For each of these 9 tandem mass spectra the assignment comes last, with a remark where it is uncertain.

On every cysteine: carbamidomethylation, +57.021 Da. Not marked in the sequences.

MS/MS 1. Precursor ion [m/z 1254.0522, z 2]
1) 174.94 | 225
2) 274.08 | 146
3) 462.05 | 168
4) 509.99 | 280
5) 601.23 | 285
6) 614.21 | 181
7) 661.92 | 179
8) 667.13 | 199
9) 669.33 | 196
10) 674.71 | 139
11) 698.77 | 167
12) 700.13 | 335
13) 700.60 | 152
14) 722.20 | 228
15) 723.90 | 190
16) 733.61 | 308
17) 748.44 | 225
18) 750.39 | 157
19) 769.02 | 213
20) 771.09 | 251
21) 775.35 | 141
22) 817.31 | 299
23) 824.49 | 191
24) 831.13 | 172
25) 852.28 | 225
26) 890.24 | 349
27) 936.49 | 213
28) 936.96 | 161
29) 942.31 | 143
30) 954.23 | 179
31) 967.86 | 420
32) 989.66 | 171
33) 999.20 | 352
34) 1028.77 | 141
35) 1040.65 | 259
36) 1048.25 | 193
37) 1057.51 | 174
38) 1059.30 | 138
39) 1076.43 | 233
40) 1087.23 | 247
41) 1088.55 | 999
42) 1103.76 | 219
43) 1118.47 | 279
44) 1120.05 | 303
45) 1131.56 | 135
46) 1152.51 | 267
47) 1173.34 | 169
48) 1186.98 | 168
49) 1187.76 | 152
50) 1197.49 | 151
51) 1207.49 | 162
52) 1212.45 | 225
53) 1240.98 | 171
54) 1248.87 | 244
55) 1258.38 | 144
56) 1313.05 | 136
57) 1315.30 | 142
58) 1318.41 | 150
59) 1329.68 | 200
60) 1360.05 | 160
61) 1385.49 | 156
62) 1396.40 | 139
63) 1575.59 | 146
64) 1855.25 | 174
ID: not identified

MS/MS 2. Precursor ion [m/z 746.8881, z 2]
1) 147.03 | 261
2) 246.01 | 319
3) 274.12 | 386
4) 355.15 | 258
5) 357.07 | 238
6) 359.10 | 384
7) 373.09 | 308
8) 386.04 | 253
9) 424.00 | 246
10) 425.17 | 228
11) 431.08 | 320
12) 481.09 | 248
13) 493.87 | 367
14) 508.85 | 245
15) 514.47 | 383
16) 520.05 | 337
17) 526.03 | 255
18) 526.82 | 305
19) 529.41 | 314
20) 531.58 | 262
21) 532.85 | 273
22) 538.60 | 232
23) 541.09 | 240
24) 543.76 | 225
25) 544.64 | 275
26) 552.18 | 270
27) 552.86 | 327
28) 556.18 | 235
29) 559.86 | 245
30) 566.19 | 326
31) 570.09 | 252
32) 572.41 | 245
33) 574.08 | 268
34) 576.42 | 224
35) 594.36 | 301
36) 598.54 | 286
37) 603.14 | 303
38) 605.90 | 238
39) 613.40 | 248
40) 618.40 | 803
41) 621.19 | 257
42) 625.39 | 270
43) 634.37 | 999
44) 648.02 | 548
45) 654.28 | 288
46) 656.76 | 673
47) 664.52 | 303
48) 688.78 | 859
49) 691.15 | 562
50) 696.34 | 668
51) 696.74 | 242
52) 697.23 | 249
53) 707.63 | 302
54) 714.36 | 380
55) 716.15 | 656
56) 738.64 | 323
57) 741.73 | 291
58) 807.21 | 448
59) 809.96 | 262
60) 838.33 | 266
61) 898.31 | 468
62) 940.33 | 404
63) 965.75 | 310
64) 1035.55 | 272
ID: none found

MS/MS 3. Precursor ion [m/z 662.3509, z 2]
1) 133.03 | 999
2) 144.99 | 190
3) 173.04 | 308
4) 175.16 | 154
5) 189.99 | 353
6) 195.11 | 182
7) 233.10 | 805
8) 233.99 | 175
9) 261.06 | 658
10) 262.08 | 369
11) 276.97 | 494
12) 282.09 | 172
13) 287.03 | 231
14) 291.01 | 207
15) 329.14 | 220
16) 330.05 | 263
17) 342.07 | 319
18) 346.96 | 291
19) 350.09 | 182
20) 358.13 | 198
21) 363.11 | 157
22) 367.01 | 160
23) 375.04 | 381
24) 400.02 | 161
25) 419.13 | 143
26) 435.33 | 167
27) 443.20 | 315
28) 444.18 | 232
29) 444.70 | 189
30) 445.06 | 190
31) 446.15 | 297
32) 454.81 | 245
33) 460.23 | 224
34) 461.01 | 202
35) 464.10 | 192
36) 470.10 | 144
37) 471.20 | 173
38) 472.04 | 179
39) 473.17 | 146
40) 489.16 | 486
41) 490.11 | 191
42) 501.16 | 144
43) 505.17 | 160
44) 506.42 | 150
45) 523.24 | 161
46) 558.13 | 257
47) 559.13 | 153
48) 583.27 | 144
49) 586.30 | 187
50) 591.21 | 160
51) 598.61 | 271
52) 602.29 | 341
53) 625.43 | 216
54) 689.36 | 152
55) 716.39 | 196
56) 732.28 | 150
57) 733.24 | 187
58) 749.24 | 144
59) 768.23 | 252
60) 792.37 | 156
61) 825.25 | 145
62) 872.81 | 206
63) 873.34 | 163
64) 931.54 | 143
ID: [Acetyl]-M[Oxidation]GYRRLNLSR - 70%
Peak annotations: 175.16 y1 | 189.99 b1 | 358.13 y3-NH3 | 375.04 y3 | 471.20 y4-H2O | 489.16 y4 | 490.11 y4 13C | 602.29 y5

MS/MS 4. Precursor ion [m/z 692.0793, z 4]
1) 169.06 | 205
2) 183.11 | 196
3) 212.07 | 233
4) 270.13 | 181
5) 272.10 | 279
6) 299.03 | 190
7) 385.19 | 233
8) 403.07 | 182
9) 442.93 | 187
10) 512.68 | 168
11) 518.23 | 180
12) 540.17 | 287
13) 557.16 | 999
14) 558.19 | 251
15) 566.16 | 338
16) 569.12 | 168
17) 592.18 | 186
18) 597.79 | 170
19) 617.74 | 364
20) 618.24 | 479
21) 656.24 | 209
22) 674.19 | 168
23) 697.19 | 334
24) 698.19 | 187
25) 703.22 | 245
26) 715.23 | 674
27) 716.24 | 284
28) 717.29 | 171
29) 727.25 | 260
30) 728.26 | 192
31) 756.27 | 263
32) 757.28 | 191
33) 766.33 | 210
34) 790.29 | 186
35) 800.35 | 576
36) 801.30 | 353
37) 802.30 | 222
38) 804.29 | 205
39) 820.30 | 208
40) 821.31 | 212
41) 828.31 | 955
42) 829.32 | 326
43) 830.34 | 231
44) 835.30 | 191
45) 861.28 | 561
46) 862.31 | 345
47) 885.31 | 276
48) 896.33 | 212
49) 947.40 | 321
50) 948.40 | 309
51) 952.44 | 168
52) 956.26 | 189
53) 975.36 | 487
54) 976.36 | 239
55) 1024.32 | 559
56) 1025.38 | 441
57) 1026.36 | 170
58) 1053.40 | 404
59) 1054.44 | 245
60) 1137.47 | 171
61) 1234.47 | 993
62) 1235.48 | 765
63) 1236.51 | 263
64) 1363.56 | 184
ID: unidentified

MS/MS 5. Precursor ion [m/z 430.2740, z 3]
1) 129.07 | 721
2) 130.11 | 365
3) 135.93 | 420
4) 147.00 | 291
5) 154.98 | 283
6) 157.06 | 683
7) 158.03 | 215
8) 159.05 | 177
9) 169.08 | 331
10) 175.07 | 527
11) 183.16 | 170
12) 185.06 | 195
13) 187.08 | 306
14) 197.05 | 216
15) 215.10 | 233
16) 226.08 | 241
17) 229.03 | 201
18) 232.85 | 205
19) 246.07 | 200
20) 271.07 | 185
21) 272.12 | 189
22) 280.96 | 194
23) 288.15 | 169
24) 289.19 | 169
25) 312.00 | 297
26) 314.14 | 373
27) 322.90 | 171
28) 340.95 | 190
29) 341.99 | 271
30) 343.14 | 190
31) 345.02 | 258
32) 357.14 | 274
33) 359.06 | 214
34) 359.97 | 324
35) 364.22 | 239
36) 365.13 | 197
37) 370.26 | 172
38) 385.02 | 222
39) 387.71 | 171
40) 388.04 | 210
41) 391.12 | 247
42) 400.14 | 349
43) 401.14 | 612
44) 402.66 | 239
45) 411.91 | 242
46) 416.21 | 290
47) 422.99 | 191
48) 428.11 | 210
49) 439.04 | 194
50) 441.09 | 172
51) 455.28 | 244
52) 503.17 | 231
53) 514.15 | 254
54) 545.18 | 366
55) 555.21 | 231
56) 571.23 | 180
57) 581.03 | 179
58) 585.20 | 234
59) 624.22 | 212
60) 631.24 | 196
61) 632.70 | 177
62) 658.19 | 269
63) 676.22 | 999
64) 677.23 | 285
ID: no confident match

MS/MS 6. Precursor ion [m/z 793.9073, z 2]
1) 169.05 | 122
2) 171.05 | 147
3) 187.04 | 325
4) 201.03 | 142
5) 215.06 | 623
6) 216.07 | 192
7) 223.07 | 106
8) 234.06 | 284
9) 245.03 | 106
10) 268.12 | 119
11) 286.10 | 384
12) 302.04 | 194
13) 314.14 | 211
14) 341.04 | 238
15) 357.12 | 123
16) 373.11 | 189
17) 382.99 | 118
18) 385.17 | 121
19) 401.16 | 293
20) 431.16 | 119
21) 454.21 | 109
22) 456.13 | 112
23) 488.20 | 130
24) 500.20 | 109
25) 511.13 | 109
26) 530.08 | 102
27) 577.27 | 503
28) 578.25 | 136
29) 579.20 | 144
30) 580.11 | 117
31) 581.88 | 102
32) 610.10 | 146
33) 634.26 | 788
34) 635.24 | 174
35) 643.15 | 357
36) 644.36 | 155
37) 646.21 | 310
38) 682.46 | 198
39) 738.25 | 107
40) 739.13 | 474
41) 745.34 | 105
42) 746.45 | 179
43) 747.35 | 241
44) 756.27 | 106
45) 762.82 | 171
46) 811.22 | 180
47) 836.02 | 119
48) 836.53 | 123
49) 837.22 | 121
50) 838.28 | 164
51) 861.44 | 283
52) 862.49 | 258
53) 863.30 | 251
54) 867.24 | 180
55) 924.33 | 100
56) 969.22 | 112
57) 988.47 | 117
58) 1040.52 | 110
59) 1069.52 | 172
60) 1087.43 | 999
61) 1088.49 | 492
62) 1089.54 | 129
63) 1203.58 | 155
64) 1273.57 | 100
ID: no confident match

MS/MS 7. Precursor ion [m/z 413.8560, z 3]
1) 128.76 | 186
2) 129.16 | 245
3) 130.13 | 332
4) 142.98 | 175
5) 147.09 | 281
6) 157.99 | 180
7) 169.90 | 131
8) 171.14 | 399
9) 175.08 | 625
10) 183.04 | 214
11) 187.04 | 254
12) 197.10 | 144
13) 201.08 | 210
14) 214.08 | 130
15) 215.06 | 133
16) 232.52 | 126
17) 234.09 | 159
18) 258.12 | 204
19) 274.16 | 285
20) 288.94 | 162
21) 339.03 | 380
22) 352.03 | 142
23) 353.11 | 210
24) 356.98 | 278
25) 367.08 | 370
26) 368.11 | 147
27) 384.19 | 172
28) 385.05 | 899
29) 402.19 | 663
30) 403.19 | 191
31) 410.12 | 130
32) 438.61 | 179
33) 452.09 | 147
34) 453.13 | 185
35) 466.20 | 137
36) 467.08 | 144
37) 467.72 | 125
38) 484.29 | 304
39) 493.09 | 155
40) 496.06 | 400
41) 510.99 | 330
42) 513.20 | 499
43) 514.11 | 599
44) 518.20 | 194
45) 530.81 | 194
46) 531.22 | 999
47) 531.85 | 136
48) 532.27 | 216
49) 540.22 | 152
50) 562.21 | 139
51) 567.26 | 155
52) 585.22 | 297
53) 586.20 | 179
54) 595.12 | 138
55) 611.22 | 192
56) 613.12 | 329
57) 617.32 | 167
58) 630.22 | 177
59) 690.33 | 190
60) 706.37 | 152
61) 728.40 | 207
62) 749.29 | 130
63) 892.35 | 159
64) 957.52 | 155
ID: no reliable match

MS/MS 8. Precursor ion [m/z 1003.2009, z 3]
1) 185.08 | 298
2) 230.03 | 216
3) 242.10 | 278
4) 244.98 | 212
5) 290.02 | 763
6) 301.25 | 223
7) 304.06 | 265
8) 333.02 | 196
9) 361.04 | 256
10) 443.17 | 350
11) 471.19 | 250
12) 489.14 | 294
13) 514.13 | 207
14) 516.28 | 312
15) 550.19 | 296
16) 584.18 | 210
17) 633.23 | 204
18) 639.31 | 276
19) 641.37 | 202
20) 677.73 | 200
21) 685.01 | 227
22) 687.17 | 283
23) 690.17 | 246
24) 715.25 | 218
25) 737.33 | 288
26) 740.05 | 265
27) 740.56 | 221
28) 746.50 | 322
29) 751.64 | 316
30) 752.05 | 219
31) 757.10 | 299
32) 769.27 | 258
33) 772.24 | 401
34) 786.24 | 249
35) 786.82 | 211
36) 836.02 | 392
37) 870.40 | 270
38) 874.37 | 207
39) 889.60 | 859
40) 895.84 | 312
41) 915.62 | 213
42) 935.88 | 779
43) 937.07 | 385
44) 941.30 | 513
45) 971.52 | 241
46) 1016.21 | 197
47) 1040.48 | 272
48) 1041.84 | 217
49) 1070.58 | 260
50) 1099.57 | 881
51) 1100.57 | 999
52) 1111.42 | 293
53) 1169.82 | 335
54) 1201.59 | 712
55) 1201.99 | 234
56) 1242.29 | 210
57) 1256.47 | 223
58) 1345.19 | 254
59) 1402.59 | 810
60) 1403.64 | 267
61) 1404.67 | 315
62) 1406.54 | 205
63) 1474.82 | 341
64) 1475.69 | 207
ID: unidentified

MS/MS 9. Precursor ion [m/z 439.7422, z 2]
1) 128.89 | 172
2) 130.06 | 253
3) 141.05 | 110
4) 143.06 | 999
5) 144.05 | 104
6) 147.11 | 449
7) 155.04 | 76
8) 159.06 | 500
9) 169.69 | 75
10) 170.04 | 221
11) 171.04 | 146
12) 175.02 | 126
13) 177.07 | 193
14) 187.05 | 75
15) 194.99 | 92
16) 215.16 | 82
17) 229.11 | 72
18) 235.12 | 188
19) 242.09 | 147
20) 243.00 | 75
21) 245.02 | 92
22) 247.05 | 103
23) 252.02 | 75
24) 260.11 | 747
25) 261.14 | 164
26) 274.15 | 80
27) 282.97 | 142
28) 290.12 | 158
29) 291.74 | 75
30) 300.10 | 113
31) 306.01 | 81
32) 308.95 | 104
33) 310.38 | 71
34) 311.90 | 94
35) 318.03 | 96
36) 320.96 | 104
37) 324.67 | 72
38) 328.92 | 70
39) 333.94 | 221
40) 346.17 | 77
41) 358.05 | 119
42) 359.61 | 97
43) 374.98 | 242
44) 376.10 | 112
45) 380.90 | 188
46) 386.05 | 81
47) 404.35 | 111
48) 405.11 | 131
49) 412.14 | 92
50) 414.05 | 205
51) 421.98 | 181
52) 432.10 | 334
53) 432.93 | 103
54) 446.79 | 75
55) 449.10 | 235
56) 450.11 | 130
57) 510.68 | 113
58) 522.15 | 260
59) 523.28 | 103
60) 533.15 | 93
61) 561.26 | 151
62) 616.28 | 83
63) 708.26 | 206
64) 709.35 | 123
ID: GLWFDLK - 80%
Peak annotations: 143.06 a2 | 147.11 y1 | 159.06 imm W | 171.04 b2 | 242.09 y2-H2O | 260.11 y2 | 522.15 y4 | 523.28 y4 13C | 708.26 y5 | 709.35 y5 13C

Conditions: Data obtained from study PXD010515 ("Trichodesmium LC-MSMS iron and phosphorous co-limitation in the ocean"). Organism(s): Trichodesmium erythraeum IMS101. Sample conditions: strain: IMS101. Cleavage enzyme: trypsin. Acquisition was done on Orbitrap Fusion. Fragment masses are of low resolution, good to about 0.5 m/z.